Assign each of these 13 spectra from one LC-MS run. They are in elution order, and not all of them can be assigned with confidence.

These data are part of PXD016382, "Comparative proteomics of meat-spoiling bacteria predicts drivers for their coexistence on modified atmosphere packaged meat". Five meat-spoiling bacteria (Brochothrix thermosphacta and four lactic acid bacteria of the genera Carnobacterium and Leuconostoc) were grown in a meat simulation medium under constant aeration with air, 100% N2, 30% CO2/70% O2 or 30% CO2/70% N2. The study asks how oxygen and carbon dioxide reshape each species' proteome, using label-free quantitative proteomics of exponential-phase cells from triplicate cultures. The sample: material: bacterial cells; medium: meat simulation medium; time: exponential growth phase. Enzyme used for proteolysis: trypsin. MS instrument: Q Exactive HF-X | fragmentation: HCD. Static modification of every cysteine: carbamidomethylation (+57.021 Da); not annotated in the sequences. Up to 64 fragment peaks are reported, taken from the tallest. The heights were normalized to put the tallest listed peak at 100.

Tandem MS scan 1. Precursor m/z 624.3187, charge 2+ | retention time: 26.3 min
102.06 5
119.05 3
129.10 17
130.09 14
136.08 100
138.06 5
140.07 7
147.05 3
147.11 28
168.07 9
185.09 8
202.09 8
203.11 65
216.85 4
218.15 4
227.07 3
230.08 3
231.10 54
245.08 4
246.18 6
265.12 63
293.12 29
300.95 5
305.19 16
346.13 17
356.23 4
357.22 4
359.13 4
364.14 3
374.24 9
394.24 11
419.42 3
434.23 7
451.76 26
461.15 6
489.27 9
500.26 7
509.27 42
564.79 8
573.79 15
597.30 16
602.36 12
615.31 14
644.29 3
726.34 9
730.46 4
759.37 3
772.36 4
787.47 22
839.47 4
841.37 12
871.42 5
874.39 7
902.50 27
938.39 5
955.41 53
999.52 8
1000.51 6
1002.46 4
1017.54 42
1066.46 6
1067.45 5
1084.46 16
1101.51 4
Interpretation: unidentified

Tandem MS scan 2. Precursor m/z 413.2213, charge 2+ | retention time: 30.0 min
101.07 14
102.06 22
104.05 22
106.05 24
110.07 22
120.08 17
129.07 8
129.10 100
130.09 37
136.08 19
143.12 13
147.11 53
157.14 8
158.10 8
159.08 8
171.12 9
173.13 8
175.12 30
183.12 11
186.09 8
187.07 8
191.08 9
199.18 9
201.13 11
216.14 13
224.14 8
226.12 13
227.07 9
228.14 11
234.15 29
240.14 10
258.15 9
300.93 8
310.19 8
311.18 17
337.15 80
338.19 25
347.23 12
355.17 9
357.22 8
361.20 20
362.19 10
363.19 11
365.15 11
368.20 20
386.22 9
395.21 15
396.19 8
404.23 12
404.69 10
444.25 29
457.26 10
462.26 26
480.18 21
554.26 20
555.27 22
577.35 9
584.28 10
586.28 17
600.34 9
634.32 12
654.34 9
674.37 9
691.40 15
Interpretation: no peptide assigned

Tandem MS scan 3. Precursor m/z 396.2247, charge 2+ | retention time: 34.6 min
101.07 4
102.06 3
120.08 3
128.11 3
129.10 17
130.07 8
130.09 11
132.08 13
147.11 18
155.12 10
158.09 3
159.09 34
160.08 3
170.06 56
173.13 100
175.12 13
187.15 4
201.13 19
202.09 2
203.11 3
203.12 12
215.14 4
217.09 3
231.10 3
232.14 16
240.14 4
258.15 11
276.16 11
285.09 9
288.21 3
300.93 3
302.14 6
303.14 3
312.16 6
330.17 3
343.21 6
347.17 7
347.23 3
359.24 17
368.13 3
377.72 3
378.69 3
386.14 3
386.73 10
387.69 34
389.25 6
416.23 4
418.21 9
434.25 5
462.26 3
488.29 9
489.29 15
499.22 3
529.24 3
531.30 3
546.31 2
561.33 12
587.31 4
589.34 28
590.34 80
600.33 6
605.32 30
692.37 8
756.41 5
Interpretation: VMVDSIK [0.90]
Mods: none | Share of listed intensity explained: 11% | Order taken from the database: S5-I6
Fragment ions:
129.10 y1-H2O
130.09 y1-NH3
147.11 y1
203.12 a2
347.23 y3
462.26 y4
561.33 y5
692.37 y6

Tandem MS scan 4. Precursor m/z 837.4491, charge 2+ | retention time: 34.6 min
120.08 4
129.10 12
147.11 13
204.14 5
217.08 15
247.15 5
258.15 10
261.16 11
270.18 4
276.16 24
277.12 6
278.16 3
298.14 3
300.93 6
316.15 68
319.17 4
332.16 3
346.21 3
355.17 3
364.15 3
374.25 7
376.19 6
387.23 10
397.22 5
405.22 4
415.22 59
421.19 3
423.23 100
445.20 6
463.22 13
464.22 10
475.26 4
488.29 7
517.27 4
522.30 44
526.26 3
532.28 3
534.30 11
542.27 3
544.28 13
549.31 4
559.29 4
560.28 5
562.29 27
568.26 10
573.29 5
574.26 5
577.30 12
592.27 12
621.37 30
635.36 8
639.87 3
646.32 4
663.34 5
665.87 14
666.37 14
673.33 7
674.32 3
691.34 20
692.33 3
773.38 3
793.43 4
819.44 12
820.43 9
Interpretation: KGETVTLENGQVVDGK [0.25]
Fragment ions:
129.10 y1-H2O
147.11 y1
204.14 y2
298.14 b3-NH3
319.17 y3
773.38 y15 2+

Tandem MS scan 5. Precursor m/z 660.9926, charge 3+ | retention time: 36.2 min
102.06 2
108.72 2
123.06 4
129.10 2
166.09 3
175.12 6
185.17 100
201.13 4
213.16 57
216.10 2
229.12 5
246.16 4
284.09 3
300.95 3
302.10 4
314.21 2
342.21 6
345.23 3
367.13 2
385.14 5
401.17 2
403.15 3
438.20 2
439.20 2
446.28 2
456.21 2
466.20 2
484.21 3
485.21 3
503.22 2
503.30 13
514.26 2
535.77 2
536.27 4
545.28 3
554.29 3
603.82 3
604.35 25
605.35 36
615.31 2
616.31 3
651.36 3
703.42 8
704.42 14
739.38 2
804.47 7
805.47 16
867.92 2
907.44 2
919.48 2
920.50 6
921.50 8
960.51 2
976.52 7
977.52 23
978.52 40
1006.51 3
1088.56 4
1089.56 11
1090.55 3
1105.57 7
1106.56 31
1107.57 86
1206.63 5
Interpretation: unassigned

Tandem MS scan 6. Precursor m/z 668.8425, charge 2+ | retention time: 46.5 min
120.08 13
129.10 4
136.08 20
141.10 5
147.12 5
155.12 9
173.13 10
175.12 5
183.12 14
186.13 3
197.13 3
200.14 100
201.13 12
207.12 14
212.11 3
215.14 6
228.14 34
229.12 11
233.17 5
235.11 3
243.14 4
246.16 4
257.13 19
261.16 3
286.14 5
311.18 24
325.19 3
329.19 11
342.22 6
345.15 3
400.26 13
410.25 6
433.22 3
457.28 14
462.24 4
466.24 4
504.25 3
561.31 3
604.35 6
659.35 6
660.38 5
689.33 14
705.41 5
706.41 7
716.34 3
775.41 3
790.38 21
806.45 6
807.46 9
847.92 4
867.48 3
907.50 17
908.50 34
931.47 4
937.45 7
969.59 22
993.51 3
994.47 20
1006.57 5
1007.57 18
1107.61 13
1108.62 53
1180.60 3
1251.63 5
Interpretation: LDLGFTGQEEAR isolated at M+1 [0.90]
Mods: none | Share of listed intensity explained: 16% | Order taken from the database: L1-D2, G7-Q8
Fragment ions:
120.08 imm F
175.12 y1
201.13 a2
229.12 b2
246.16 y2
504.25 y4
689.33 y6
790.38 y7
937.45 y8
994.47 y9
Further peaks fit a co-eluting peptide: NITVTTTFGPGVK, 2+, precursor 667.88. Ions: y1 147.12, b2 228.14, b3 329.19, y4 400.26, y5 457.28, y6 604.35, y7 705.41, y8 806.45, y9 907.50, y10 1006.57

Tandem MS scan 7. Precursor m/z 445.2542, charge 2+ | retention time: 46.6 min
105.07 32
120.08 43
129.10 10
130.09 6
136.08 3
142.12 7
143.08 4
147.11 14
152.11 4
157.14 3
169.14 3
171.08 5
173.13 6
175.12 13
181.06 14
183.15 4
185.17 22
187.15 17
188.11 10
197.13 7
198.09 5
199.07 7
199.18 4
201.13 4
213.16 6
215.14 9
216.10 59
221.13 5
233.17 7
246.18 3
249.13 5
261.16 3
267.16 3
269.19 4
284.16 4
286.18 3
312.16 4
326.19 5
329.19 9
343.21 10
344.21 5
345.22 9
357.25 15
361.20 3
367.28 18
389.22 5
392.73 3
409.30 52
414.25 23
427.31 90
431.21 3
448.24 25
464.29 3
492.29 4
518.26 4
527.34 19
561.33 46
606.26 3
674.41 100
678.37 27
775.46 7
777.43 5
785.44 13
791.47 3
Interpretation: SQLLSWR [0.90]
Mods: none | Share of listed intensity explained: 35% | Order taken from the database: S1-Q2
Fragment ions:
175.12 y1
188.11 a2
198.09 b2-H2O
199.07 b2-NH3
216.10 b2
312.16 b3-NH3
329.19 b3
361.20 y2
392.73 y6-H2O 2+
431.21 y3-NH3
448.24 y3
561.33 y4
674.41 y5
785.44 y6-NH3
Further peaks fit a co-eluting peptide: LTFLAPAR, 2+, precursor 444.78. Ions: b2 215.14, y3 343.21, y4 414.25, y5 527.34, y7 775.46

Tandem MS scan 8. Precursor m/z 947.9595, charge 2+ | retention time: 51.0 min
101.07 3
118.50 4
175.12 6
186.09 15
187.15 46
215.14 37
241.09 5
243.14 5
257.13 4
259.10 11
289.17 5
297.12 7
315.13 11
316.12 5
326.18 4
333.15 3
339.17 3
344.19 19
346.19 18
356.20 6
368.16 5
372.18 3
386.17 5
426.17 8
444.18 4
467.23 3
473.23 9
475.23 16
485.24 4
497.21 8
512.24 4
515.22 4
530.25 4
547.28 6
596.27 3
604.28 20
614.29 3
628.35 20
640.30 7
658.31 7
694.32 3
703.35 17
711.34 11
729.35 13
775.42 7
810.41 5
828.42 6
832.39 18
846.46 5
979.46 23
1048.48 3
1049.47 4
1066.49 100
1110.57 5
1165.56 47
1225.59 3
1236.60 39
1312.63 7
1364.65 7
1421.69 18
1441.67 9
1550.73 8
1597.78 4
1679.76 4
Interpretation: no peptide assigned

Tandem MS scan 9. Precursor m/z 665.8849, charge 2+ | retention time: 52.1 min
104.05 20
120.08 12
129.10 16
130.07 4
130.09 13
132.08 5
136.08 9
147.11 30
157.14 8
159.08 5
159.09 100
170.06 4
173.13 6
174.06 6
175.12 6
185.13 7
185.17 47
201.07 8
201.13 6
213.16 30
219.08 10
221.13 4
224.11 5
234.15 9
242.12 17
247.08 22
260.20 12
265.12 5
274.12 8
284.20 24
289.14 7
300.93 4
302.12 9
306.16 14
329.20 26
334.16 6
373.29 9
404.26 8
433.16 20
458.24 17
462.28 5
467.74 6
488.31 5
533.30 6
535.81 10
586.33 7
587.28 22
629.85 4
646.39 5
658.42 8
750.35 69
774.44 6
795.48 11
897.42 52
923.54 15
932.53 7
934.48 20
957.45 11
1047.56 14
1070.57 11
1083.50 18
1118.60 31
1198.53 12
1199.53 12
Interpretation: not identified

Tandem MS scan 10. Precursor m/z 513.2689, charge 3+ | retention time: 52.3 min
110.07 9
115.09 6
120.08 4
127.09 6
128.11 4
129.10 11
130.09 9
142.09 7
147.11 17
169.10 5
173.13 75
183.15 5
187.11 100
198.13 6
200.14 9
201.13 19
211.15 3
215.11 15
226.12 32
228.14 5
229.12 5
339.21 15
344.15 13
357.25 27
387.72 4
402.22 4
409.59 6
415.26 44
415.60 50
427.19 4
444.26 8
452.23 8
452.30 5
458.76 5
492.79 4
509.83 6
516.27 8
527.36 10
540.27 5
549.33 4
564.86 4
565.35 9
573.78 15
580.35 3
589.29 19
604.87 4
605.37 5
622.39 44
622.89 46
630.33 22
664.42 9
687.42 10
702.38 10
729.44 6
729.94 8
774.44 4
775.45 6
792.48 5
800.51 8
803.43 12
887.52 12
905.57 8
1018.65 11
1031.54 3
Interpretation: ESYIELTIQANEK [0.50]
Fragment ions:
129.10 y1-H2O
130.09 y1-NH3
147.11 y1
402.22 y7 2+
458.76 y8 2+
589.29 y5
702.38 y6
803.43 y7

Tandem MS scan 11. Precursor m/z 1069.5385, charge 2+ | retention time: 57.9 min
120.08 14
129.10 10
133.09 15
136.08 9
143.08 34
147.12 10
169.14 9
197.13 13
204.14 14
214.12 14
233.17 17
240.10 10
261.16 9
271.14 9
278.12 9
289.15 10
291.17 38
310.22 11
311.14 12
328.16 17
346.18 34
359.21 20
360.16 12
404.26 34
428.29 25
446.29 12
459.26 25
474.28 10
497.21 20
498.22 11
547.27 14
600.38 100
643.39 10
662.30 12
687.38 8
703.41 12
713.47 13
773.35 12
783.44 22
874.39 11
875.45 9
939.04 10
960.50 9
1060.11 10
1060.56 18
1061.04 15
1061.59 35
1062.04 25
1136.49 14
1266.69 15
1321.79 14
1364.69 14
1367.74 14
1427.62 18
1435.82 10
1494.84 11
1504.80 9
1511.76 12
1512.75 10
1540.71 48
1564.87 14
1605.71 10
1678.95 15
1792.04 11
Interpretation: QQAADLFCDTSVVTENLVK [0.90]
Mods: only the fixed ones | Share of listed intensity explained: 12% | Order taken from the database: Q1-A3, A4-L6, C8-V13, T14-V18
Fragment ions:
120.08 imm F
129.10 y1-H2O
147.12 y1
240.10 b2-NH3
311.14 b3-NH3
328.16 b3
497.21 b5-NH3
703.41 y6
1364.69 y12
1511.76 y13

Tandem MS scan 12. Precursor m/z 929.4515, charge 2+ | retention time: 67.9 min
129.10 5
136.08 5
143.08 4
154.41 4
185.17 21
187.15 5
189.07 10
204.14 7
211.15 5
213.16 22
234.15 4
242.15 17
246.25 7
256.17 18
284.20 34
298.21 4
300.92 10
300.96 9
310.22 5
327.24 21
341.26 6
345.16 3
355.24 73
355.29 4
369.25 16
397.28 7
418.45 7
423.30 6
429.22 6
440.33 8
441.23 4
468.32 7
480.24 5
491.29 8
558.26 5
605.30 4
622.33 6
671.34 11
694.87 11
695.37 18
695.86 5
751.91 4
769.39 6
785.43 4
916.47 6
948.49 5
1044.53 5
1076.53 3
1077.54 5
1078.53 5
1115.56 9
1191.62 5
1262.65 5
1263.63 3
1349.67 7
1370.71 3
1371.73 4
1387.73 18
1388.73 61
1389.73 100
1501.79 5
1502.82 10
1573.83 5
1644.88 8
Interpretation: unknown

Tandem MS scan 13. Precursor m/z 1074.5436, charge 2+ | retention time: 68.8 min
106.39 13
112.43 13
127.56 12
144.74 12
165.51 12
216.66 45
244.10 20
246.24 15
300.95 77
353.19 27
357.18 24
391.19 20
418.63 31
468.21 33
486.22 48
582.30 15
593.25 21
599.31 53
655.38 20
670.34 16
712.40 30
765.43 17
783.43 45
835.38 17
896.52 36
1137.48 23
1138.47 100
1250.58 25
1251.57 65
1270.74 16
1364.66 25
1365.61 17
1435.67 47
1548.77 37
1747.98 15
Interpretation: unidentified